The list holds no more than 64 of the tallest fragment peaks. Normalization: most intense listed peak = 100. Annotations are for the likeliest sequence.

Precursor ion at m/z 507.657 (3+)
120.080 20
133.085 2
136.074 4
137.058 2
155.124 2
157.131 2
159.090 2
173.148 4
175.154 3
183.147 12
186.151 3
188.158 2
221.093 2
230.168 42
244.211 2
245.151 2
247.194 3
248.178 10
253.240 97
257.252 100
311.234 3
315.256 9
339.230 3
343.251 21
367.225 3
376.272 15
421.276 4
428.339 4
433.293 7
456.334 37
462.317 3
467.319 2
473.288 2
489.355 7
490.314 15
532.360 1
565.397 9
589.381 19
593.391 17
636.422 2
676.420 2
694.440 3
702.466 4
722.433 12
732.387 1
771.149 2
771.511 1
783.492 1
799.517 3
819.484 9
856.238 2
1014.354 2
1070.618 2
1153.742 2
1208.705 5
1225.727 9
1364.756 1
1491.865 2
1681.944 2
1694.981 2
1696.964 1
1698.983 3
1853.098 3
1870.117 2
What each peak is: y1 = 376.272 | y2 = 490.314 | y3 = 589.381 | y4 = 702.466 | y5 = 799.517 | b1 = 343.251 | b2 = 456.334 | b3 = 593.391 | b4 = 722.433 | b5 = 819.484 | y2-NH3 = 473.288 | a1 = 315.256 | a2 = 428.339 | a3 = 565.397 | a4 = 694.440 | cleaved tag = 230.168
Match: (tmt)-LLHEPIVNK(tmt) [99%]
Mods: a TMT 6/10/11-plex tag on the N-terminus and a TMT 6/10/11-plex tag on K9
Theoretical neutral mass: 1519.9492 Da
Matched intensity: 38%
Cleavages seen: 8 of 8
Source protein: Pescadillo homolog (PES1, O00541)
Taxon: Homo sapiens
Termini: one end was not made by the enzyme

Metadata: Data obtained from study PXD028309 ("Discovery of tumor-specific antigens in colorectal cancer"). This sample is of Homo sapiens origin. Experimental condition: material: cells; strain: RKO; clinical group: colorectal carcinoma; extract: MHC class I immunoprecipitation (W6/32); tmt channels: four technical replicates of one cell line (126-129). Enzyme used for proteolysis: trypsin. The spectra were recorded on Orbitrap Exploris 480.